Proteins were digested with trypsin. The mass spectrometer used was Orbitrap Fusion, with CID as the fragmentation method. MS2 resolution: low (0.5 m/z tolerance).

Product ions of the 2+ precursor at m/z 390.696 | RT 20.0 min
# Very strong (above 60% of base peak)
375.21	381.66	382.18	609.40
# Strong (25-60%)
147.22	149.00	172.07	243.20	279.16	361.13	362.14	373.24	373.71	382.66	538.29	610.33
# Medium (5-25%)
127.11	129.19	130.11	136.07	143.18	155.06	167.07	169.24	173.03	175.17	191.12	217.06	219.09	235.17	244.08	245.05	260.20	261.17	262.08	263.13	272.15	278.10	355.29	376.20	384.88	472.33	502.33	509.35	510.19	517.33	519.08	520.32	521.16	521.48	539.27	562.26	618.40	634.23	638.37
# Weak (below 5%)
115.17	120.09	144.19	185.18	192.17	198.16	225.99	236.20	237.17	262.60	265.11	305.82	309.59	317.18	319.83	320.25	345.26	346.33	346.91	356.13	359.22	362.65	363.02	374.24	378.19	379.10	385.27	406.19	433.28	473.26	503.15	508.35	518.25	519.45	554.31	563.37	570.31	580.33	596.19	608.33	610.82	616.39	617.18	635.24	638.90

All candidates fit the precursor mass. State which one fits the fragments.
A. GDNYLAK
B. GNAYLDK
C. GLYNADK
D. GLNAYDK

B, peptide GNAYLDK. The b and y ion matches total 6 for A, 11 for B, 7 for C and 8 for D.

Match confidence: 99%
Fragment assignments: y1-H2O = 129.19; y1-NH3 = 130.11; immonium Y = 136.07; y1 = 147.22; b2-NH3 = 155.06; b2 = 172.07; b3-NH3 = 225.99; b3 = 243.20; y2 = 262.08; y3 = 375.21; y3 13C = 376.20; prec-H2O^2+ = 381.66; b4 = 406.19; y4-H2O = 520.32; y4 = 538.29; y4 13C = 539.27; y5 = 609.40; b6 = 634.23